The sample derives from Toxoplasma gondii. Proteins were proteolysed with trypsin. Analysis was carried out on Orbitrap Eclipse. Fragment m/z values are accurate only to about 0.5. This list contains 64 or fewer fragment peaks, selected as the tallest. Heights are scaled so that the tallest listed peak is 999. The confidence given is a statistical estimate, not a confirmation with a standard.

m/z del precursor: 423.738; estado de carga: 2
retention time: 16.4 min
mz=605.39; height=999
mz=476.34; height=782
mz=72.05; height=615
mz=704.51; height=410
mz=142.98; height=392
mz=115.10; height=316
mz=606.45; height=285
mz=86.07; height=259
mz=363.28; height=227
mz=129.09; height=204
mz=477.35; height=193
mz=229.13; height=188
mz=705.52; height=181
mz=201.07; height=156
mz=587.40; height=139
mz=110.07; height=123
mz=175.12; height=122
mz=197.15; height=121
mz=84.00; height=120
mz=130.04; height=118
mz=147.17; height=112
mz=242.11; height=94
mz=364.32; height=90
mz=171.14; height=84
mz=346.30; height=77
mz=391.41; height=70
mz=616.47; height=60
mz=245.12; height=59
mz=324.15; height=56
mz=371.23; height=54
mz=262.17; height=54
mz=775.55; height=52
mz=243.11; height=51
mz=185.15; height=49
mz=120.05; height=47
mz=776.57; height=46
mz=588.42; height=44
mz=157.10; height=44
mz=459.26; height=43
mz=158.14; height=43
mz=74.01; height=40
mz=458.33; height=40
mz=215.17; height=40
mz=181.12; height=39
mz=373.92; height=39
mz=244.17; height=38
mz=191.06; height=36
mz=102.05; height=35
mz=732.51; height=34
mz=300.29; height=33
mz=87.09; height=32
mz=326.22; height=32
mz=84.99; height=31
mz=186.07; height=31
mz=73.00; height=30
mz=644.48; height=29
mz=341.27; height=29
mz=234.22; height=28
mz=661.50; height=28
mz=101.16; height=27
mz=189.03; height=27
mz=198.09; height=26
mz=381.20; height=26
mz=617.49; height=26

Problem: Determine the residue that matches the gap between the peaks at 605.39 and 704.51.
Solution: The observed gap, 99.12, agrees with the residue mass of valine (V), 99.07.

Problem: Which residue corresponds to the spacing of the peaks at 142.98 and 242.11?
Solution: Gap: 99.13 | Match: valine (V) | Residue mass: 99.07

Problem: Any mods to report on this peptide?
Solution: The answer is no.

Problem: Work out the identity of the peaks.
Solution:
imm. V: 72.05
imm. L/I: 86.07
a(2): 115.10
b(2): 142.98
y(1)-H2O: 157.10
y(1): 175.12
b(3): 242.11
y(2)-NH3: 245.12
y(2): 262.17
y(3)-NH3: 346.30
y(3): 363.28
b(4): 371.23
y(4)-H2O: 458.33
y(4)-NH3: 459.26
y(4): 476.34
y(4) 13C: 477.35
y(5)-H2O: 587.40
y(5): 605.39
y(5) 13C: 606.45
y(6): 704.51
y(6) 13C: 705.52
y(7): 775.55

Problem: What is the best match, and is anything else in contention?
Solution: AAVEITSR
Confidence: firm, 99%